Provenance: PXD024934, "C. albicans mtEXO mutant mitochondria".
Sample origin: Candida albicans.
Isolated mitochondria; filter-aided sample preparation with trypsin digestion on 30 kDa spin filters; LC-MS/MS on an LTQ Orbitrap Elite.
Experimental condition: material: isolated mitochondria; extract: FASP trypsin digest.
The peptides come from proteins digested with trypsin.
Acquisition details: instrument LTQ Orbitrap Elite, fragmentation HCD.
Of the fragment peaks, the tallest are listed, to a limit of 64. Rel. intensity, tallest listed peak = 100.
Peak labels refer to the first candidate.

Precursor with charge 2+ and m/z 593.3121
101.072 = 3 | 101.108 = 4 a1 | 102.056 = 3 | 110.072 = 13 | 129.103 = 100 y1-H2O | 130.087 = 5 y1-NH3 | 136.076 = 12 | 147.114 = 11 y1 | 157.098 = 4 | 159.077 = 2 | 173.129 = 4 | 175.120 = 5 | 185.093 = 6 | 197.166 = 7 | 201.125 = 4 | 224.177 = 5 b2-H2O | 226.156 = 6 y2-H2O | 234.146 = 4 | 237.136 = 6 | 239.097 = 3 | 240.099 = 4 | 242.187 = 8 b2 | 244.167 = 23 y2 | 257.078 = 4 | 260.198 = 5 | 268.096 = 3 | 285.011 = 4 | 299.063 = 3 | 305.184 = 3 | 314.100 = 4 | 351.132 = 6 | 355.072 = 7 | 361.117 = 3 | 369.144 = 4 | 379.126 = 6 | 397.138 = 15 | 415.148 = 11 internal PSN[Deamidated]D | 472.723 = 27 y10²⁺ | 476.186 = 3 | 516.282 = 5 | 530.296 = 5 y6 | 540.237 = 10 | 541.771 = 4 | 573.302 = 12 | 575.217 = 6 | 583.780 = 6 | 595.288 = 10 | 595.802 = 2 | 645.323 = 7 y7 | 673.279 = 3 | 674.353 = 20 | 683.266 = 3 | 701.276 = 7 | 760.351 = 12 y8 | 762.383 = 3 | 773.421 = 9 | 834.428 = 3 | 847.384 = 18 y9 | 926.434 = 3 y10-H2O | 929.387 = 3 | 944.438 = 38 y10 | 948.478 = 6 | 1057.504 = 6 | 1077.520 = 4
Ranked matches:
1) KLPSN[Deamidated]DASGAPK (confidence 99%)
Modifications: deamidation on N5; Theoretical neutral mass: 1184.6037 Da; Mass error: +5.0 ppm; Share of listed intensity explained: 51%; Backbone bonds with an ion: 7 of 11; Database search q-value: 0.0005; From protein: Peroxisomal hydratase-dehydrogenase-epimerase (FOX2, A0A1D8PJ13); Precursor neutral mass: 1184.610 Da; Stretches of unproven order: K1-L2, A7-A10